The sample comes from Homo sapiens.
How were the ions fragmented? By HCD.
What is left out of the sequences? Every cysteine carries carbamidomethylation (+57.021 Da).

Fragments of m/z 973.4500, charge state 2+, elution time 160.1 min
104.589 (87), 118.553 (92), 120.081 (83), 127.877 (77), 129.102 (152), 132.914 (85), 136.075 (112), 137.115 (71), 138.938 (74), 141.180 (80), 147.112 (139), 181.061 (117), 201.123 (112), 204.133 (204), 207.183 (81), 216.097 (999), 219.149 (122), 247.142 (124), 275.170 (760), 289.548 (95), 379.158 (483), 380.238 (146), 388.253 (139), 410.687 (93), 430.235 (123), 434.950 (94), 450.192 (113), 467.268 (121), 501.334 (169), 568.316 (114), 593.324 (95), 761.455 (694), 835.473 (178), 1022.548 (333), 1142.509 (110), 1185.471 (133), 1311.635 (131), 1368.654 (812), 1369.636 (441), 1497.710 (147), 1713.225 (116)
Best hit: SQYAQGCEGGFPYLIAGK (confidence 90%)
PTMs: only the fixed ones; Precursor mass error: -9.5 ppm; Matched intensity: 61%; Backbone bonds with an ion: 11 of 17; Neutral mass: 1944.885 Da
Peak assignments:
immonium F 120.081
y(1)-H2O 129.102
immonium Y 136.075
y(1) 147.112
y(2) 204.133
b(2) 216.097
y(3) 275.170
b(3) 379.158
y(4) 388.253
b(4) 450.192
y(5) 501.334
y(7) 761.455
b(11) 1185.471
y(12) 1311.635
y(13) 1368.654